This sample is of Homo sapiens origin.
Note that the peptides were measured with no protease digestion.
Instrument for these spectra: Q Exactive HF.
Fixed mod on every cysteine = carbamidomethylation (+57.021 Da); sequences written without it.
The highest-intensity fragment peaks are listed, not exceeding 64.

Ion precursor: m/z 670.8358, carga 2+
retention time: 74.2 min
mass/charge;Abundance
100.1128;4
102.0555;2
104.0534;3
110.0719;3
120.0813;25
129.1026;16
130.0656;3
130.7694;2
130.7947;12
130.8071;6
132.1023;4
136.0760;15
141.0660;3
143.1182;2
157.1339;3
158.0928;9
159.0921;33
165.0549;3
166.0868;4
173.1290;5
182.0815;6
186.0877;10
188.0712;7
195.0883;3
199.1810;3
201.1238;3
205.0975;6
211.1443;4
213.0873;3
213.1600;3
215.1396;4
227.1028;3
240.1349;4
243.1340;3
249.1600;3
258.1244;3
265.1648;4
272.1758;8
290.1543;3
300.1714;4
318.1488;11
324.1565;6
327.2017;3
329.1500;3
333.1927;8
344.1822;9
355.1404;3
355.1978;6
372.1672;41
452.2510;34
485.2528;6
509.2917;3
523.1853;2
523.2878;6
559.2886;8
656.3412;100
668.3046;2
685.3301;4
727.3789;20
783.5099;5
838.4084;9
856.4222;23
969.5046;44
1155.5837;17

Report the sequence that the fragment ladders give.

Precursor (2+) at m/z 670.8358: neutral mass 1339.657 Da.

y series, reading in from the C-terminus, initial value water plus a proton (19.018):
y1 205.0975: +186.0797 = W
y2 333.1927: +128.0952 = K
y4 559.2886: +226.0959 = a gap that fits E + P (order open)
y5 656.3412: +97.0526 = P
y6 727.3789: +71.0377 = A
y7 856.4222: +129.0433 = E
y8 969.5046: +113.0824 = L/I
y9 1155.5837: +186.0791 = W
Going from the last y ion to the whole peptide (MH+): 185.08 = a gap that fits A + N, or G + Q (order open)

b ladder from the N-terminus, baseline proton = 1.007:
b2 186.0877: +185.0804 = a gap that fits A + N, or G + Q (order open)
b3 372.1672: +186.0795 = W
b4 485.2528: +113.0856 = L/I
b6 685.3301: +200.0773 = a gap that fits A + E (order open)

Reading, N- to C-terminus: (185.0804 Da)WLEAP(226.0959 Da)KW (unresolved stretches are given as masses). Read L as L or I.

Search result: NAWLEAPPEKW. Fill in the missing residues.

185.0804: NA, 185.080 by calculation
226.0959: PE, 226.095 by calculation
Its calculated mass is 1339.656 Da, and the precursor gives 1339.657.

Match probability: 99%
Peak identities: y1 = 205.10, y2 = 333.19, y4 = 559.29, y5 = 656.34, y6 = 727.38, y7 = 856.42, y8 = 969.50, y9 = 1155.58, b2 = 186.09, b3 = 372.17, b4 = 485.25, b6 = 685.33, y7-H2O = 838.41, b3-NH3 = 355.14, b6-NH3 = 668.30, a2 = 158.09, int. LE-CO = 215.14, int. PE = 227.10, int. LE = 243.13, int. AW = 258.12, int. WL-CO = 272.18, int. WL = 300.17, int. PPE = 324.16, int. PEK = 355.20, int. PPEK = 452.25, immonium E = 102.06, immonium W = 159.09